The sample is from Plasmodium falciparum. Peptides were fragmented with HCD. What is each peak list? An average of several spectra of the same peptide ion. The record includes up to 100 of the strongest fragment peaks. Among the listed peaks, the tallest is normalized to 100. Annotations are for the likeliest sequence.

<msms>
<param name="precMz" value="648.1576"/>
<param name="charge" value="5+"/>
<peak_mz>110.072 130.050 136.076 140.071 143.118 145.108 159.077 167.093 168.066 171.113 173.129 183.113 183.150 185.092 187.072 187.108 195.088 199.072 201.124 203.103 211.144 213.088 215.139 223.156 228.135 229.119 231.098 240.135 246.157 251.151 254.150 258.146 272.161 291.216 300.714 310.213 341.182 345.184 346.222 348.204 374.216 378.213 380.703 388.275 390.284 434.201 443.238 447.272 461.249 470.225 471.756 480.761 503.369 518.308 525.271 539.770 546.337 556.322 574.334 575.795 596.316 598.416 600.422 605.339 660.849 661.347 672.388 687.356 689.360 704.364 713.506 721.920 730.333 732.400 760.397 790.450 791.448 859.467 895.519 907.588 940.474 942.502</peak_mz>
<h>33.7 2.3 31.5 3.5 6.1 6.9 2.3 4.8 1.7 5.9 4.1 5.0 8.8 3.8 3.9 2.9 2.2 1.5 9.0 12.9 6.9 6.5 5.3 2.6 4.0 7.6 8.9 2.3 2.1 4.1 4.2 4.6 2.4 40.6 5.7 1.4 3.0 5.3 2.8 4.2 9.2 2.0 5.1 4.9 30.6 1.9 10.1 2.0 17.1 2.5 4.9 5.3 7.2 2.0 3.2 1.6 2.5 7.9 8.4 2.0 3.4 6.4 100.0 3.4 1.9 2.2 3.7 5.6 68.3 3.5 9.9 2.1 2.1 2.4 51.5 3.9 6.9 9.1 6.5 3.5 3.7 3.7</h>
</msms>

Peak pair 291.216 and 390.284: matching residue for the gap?
With a residue mass of 99.068, valine (V) matches the gap of 99.068.

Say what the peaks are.
H immonium: 110.072
internal-AV-CO: 143.118
whole tag: 145.108
internal-AS: 159.077
internal-GH-CO: 167.093
internal-AV: 171.113
internal-SI-CO: 173.129
internal-SI-H2O: 183.113
internal-PL-CO: 183.150
internal-DA: 187.072
internal-GH: 195.088
internal-SI: 201.124
internal-TE-CO: 203.103
internal-PL: 211.144
internal-TE-H2O: 213.088
internal-LT: 215.139
internal-LH-CO: 223.156
internal-ID: 229.119
internal-TE: 231.098
internal-SGL-H2O: 240.135
b1: 246.157
internal-LH: 251.151
internal-ASI-H2O: 254.150
internal-SGL: 258.146
internal-ASI: 272.161
y1: 291.216
y4²⁺: 300.714
internal-PIV: 310.213
a3: 346.222
internal-PLH: 348.204
b3: 374.216
y2: 390.284
b4-H2O: 443.238
internal-PLHV: 447.272
b4: 461.249
y3: 503.369
internal-PLHVA: 518.308
a5: 546.337
b5-H2O: 556.322
b5: 574.334
y4: 600.422
internal-PLHVAS: 605.339
y11²⁺: 672.388
b6: 689.360
y5: 713.506
y12²⁺: 721.920
a7: 732.400
b7: 760.397
y13²⁺: 790.450
b8: 859.467
y15²⁺: 895.519
y7: 907.588
b9-H2O: 942.502

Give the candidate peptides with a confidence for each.
[iTRAQ4plex]-TGASIDAVTESGLTPLHVASFMGHLPIVK[iTRAQ4plex] 99%

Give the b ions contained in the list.
b1, b3, b4, b5, b6, b7 and b8.

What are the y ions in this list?
y1, y2, y3, y4, y5, y7, y11, y12, y13 and y15.

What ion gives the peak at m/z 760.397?
m/z 760.397, ion b7, the first 7 residues (TGASIDA), charge 1+.